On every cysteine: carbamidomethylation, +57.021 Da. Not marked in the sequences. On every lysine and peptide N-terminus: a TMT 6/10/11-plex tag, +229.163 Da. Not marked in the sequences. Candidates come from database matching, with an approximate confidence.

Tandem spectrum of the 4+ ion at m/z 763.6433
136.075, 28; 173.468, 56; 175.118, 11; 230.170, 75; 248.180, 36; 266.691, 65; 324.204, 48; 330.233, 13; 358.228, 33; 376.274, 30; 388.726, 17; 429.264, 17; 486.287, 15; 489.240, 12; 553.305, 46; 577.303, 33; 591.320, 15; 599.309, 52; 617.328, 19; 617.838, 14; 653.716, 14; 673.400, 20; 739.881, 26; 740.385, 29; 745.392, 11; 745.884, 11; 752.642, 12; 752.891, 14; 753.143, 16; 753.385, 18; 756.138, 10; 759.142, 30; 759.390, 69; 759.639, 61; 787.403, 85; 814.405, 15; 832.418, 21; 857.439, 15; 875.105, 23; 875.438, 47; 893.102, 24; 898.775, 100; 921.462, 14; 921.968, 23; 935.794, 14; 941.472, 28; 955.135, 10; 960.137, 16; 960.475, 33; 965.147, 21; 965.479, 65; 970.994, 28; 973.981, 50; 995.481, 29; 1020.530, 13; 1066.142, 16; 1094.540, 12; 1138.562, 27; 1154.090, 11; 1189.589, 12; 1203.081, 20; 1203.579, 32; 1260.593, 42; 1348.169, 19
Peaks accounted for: y1 376.274 | y2^2 266.691 | y3^2 324.204 | y4^2 388.726 | y7^2 553.305 | y12^2 787.403 | y13^3 577.303 | y18^2 1154.090 | y21^3 875.105 | y22^3 898.775 | b1 358.228 | b2 429.264 | b3 486.287 | b4 617.328 | b5 745.392 | b6 832.418 | b7 995.481 | b8 1094.540 | b11^2 739.881 | b16^2 973.981 | b19^2 1138.562 | b20^2 1203.081 | b21^2 1260.593 | y14-NH3^2 921.462 | y15-NH3^2 970.994 | y16-NH3^2 1020.530 | b4-H2O 599.309 | b6-H2O 814.405 | a1 330.233 | p-H2O^4 759.142 | p-NH3^4 759.390 | immonium Y 136.075 | whole tag 230.170 | b11^2 iso1 740.385 | p-NH3^4 iso1 759.639 | y21^3 iso1 875.438 | y14-NH3^2 iso1 921.968 | b20^2 iso1 1203.579
Possible sequences:
  QAGMQSYVVERPGNAELSEEDRK | high
Modifications: only the fixed ones; Calculated mass: 3050.5497 Da; Error: -1.8 ppm; Share of listed intensity explained: 71%; Cleavages seen: 15 of 22; Protein match: Enolase-phosphatase E1 (UTR4, G0S509); Position in protein: 201-223; Protein's organism: Chaetomium thermophilum; Residues the ladder does not order: V9-E10, P12-E16, L17-E19

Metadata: This sample is of Thermochaetoides thermophila origin. The sample: strain: CGMCC 3.17990; material: mycelium; medium: CCM medium; time: 3 days growth; temperature: 30, 50 and 55 °C mixed in one TMT set; fraction: 8. Proteins were cut into peptides with trypsin. Mass spectrometer: Q Exactive Plus. Fragmentation method: HCD.